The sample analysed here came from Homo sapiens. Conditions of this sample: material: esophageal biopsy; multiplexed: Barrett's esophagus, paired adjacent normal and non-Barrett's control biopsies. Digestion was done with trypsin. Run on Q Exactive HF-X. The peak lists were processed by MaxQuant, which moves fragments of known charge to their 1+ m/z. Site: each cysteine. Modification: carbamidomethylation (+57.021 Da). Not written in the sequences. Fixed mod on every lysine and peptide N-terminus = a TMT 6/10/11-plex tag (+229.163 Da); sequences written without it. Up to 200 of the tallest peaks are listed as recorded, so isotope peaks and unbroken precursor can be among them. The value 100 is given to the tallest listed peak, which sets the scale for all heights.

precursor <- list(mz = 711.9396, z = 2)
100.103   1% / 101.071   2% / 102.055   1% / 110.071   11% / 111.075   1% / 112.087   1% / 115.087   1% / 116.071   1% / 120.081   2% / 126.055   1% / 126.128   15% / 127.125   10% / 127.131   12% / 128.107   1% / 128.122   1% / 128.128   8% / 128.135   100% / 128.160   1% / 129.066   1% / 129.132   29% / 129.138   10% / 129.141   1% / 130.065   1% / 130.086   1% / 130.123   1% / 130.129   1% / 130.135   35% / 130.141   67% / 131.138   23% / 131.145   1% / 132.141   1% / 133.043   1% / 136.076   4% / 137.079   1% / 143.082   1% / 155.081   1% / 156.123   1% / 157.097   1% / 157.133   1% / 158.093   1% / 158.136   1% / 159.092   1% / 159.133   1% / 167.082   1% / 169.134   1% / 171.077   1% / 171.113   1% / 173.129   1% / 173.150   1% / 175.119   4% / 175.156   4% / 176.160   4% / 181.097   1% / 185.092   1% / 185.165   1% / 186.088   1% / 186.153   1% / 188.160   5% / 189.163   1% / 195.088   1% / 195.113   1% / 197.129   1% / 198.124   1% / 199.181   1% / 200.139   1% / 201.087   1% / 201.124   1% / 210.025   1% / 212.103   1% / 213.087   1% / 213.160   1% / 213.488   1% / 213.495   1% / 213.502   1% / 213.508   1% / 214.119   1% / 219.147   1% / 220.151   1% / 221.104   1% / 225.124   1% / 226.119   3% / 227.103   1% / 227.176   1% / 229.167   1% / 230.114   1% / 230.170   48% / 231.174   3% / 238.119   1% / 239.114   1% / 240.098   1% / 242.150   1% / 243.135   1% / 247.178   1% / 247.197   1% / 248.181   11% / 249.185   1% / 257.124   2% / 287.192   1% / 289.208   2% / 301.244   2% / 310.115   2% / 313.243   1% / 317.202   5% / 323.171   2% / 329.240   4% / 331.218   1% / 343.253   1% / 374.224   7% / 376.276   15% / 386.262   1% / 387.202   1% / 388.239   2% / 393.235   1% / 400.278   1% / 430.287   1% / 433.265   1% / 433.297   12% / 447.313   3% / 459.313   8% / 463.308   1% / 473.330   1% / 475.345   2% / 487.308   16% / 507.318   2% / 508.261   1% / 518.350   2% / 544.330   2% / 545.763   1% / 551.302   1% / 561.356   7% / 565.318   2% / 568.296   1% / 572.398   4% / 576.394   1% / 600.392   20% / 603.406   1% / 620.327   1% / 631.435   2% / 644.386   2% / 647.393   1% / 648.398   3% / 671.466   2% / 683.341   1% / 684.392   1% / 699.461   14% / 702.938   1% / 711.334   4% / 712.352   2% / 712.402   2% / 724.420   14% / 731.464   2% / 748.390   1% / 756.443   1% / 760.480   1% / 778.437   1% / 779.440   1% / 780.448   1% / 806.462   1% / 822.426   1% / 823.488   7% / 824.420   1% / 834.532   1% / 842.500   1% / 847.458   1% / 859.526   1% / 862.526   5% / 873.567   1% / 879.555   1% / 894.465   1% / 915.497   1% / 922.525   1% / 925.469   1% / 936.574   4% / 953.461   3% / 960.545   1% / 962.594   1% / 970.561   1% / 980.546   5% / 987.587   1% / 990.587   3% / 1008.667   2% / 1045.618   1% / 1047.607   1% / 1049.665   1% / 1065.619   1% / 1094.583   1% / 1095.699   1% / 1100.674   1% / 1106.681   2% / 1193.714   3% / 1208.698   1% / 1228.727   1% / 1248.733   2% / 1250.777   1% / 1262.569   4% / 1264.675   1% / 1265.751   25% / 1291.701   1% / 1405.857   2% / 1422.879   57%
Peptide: SGLLVYQGK
Assignment confidence: 0.99
PTMs: only the fixed ones; Calculated mass: 1421.8648 Da; Precursor error: -0.1 ppm; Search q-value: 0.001; Precursor neutral mass: 1421.865 Da; Order taken from the database: none
Peaks accounted for:
101.071,immonium Q
126.128,tag reporter
127.125,tag reporter
127.131,tag reporter
128.122,tag reporter
128.128,tag reporter
128.135,tag reporter
129.132,tag reporter
129.138,tag reporter
129.141,tag reporter
130.129,tag reporter
130.135,tag reporter
130.141,tag reporter
131.138,tag reporter
131.145,tag reporter
132.141,tag reporter iso1
136.076,immonium Y
137.079,immonium Y iso1
230.170,intact tag
231.174,intact tag iso1
289.208,a1+
317.202,b1+
374.224,b2+
376.276,y1+
433.297,y2+
459.313,a3+
487.308,b3+
544.330,y3-NH3+
561.356,y3+
572.398,a4+
600.392,b4+
671.466,a5+
699.461,b5+
702.938,precursor-H2O++
724.420,y4+
806.462,y5-NH3+
823.488,y5+
834.532,a6+
862.526,b6+
936.574,y6+
962.594,a7+
990.587,b7+
1047.607,b8+
1049.665,y7+
1106.681,y8+
1422.879,precursor+